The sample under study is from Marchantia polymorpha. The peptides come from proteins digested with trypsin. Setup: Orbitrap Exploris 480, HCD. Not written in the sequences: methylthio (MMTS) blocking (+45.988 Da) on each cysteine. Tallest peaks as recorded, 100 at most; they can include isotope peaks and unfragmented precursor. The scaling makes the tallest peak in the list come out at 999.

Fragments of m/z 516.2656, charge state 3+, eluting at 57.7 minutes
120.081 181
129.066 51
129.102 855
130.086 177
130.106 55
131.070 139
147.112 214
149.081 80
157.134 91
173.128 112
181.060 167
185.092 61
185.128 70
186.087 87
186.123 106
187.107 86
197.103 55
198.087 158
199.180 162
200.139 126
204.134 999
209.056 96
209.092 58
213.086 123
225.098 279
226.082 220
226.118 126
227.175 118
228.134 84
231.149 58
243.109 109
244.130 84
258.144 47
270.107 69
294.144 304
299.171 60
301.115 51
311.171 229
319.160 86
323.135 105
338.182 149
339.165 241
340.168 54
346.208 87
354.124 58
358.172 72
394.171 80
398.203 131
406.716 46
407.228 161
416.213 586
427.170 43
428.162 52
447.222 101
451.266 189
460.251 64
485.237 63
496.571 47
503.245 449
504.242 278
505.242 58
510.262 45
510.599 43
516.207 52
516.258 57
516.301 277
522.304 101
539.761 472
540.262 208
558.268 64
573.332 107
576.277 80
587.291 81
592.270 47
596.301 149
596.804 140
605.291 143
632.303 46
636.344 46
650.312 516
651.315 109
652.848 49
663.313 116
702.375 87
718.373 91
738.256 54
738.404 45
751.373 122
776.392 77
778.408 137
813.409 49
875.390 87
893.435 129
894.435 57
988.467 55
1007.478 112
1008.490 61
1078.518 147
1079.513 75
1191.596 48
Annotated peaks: 147.112 -> y1 +K, 204.134 -> y2 +G, 319.160 -> y3 +D, 416.213 -> y4 +P, 503.245 -> y5 +S, 650.312 -> y6 +F, 778.408 -> y7 +K, 893.435 -> y8 +D, 447.222 -> y8^2, 1007.478 -> y9 +N, 1078.518 -> y10 +A, 539.761 -> y10^2, 1191.596 -> y11 +L, 596.301 -> y11^2, 652.848 -> y12^2 +L, 243.109 -> b2 +QN, 129.102 -> y1-H2O, 130.086 -> y1-NH3, 186.123 -> y2-H2O, 187.107 -> y2-NH3, 398.203 -> y4-H2O, 485.237 -> y5-H2O, 632.303 -> y6-H2O, 587.291 -> y11-H2O^2, 225.098 -> b2-H2O, 226.082 -> b2-NH3, 338.182 -> b3-H2O, 339.165 -> b3-NH3, 451.266 -> b4-H2O, 522.304 -> b5-H2O, 636.344 -> b6-H2O, 751.373 -> b7-H2O, 510.262 -> prec-H2O^3, 157.134 -> internal LA-CO, 185.092 -> internal SP, 185.128 -> internal LA, 186.087 -> internal AN, 199.180 -> internal LL-CO, 213.086 -> internal PD, 227.175 -> internal LL, 228.134 -> internal NL, 244.130 -> internal DK, 270.107 -> internal PDG, 299.171 -> internal LAN, 301.115 -> internal AND, 358.172 -> internal NDK, 505.242 -> internal NDKF, 120.081 -> immonium F, 130.106 -> y1-H2O isotope, 340.168 -> b3-NH3 isotope, 510.599 -> prec-H2O^3 isotope, 540.262 -> y10^2 isotope, 596.804 -> y11^2 isotope, 651.315 -> y6 isotope, 894.435 -> y8 isotope, 1079.513 -> y10 isotope
Peptide matches: {"QNLLANDKFSPDGK": "99%"}
PTMs: none
Chemical formula: C67H107N19O23
Matched intensity: 68%
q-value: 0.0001
Measured neutral mass: 1545.775 Da
Probable second peptide in the scan: KAFEELQEINAQK [z=3] - 200.139 -> b2, 346.208 -> y3, 460.251 -> y4, 573.332 -> y5, 605.291 -> b5, 702.375 -> y6, 718.373 -> b6